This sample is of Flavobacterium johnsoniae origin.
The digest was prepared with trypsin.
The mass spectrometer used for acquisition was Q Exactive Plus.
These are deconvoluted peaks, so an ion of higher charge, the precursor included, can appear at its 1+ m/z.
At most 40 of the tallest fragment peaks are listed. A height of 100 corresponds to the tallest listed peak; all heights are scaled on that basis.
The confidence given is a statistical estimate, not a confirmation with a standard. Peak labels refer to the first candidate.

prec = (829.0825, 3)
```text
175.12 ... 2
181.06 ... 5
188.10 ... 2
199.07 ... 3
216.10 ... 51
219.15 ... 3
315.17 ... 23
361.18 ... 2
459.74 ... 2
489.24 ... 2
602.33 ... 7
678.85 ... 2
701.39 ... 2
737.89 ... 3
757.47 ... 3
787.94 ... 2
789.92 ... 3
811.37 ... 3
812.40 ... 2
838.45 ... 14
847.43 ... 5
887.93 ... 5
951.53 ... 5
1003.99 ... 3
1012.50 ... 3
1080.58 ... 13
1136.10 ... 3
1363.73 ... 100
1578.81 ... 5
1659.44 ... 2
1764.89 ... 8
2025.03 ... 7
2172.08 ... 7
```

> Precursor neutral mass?
By the relation M = (m/z − 1.00728) × 3, M is 2484.226 Da.

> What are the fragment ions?
y12+ = 1363.73; b2+ = 216.10; b3+ = 315.17; y7+ = 838.45; y9+ = 1080.58; y16+ = 1764.89; y5+ = 602.33; y14+ = 1578.81; y15++ = 847.43; y8+ = 951.53; b2-NH3+ = 199.07; y14++ = 789.92; y13-NH3++ = 737.89; y19++ = 1012.50; y19-NH3++ = 1003.99; y4+ = 489.24; y3+ = 361.18; y1+ = 175.12; a2+ = 188.10; y6+ = 701.39

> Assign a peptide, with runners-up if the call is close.
SQVFSTAADSQPSVEIHVLQGER
Estimated probability: 0.99

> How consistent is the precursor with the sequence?
Since the calculated m/z is 829.0821, the error works out to +0.5 ppm.

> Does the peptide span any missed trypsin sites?
None present.

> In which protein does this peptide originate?
Chaperone protein DnaK (dnaK, A5FGL1), residues 417 to 439.